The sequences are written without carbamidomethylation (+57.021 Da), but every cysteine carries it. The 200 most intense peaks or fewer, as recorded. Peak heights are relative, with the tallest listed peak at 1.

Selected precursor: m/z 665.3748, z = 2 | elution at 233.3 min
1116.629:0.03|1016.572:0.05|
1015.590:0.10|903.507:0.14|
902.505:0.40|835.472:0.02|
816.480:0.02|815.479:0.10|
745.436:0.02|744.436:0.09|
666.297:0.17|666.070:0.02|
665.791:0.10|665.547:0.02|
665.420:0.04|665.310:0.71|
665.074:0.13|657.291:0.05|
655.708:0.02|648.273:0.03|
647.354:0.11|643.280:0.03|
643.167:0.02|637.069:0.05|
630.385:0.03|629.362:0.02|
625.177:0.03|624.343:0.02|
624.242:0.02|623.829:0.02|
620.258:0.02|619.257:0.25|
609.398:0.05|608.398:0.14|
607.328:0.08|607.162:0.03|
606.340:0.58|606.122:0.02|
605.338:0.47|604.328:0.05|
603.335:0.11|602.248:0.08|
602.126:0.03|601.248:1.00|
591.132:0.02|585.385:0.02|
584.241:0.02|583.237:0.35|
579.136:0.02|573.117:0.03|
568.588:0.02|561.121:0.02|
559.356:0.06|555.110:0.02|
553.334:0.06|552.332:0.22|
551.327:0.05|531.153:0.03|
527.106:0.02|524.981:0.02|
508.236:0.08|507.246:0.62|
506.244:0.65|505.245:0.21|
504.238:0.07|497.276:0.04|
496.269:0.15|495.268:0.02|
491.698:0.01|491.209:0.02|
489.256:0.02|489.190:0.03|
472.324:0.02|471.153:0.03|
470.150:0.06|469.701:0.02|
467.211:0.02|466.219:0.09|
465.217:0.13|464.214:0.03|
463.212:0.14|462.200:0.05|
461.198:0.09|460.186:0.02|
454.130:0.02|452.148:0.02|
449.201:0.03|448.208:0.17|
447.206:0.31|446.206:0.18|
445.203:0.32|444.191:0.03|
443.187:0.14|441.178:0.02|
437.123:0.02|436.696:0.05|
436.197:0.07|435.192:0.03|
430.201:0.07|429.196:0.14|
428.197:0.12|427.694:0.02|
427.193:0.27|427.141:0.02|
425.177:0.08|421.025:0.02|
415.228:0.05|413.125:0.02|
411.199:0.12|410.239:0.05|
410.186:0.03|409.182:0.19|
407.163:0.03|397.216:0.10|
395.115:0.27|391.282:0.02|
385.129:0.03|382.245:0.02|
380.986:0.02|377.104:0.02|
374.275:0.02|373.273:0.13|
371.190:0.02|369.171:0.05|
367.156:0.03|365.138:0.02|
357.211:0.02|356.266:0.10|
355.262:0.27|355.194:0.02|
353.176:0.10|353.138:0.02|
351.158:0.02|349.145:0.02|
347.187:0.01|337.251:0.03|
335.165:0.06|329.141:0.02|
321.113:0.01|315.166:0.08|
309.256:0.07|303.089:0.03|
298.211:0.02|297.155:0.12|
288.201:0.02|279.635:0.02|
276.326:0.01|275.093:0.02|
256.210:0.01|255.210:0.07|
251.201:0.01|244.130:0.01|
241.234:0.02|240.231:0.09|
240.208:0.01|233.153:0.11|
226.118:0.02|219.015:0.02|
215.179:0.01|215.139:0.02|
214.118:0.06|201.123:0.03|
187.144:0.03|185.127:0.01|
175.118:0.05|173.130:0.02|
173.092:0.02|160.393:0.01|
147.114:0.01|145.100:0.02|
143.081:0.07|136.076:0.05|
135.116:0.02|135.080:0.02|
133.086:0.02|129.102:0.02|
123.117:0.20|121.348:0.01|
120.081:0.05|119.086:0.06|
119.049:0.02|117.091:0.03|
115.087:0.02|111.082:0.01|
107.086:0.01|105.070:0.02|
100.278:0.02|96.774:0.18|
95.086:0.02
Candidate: AAATISANASAIIR (90%)
Modified residues: none; Calculated mass: 1328.7412 Da; Error: -4.6 ppm; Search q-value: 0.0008; Residues the ladder does not order: N8-A9, A11-I12
Fragment assignments:
- 115.087: a2
- 143.081: b2
- 175.118: y1
- 214.118: b3
- 288.201: y2
- 297.155: b4-H2O
- 315.166: b4
- 410.239: b5-H2O
- 472.324: y4
- 559.356: y5
- 744.436: y7
- 745.436: y7 iso1
- 815.479: y8
- 816.480: y8 iso1
- 902.505: y9
- 903.507: y9 iso1
- 1015.590: y10
- 1116.629: y11

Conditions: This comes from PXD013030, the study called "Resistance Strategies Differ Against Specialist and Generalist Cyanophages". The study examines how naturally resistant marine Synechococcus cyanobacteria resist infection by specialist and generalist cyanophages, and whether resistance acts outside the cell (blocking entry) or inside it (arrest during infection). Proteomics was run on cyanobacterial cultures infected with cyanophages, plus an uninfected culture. The digest was prepared with trypsin. Spectra were acquired by HCD fragmentation; the instrument was Q Exactive.